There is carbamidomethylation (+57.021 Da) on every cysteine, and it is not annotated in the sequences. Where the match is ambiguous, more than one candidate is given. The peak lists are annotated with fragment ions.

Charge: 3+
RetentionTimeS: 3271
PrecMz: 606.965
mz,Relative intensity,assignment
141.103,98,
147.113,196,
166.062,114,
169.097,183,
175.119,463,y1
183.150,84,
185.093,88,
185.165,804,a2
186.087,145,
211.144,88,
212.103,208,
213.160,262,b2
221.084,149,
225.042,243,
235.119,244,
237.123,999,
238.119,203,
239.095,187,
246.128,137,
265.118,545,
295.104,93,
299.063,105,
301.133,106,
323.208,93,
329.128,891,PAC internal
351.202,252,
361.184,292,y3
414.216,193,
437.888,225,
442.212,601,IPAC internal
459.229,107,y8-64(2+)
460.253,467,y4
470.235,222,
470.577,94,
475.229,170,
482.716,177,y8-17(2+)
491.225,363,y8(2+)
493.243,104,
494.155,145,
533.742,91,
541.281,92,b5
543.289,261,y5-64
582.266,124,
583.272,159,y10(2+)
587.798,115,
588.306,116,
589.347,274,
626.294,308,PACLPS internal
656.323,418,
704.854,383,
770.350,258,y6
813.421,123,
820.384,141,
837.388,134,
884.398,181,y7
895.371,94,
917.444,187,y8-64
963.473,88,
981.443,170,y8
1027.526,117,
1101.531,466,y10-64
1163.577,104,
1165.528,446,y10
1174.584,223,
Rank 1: VIPACLPSPNYM[Oxidation]VADR
Assignment confidence: secure, 99%
Competing matches: none in contention
Mods: oxidation on M12
Protein's organism: Mus musculus
Precursor neutral mass: 1817.873 Da
Residues the ladder does not order: V1-I2, P3-C5, P7-S8, Y11-M12, A14-D15

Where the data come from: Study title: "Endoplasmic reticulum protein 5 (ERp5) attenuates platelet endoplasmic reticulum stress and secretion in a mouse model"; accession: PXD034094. The biological material was derived from Mus musculus. Sample conditions: genotype: wild type; material: platelet releasate; treatment: thrombin 0.5 U/ml; time: 5 min; sex: male. The digestion used trypsin. The instrument was Q Exactive HF, and the fragmentation method was HCD.